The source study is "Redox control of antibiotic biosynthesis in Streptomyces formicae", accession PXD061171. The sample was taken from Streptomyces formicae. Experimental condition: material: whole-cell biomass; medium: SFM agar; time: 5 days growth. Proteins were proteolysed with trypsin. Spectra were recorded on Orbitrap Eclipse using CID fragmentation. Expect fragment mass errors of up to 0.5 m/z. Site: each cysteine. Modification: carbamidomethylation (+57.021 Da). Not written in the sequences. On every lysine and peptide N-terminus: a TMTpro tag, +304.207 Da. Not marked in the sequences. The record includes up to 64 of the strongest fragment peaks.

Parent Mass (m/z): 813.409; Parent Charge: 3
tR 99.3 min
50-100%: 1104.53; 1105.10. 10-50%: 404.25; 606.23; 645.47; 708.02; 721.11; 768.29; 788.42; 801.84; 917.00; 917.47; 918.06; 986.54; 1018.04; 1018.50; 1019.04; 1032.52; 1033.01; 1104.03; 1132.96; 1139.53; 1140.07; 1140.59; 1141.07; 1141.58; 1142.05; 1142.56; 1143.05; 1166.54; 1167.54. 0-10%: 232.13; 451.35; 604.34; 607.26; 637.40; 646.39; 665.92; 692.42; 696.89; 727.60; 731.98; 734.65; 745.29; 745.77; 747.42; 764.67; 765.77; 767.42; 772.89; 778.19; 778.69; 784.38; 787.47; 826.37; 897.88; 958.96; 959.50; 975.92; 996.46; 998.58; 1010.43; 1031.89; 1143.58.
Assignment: no reliable match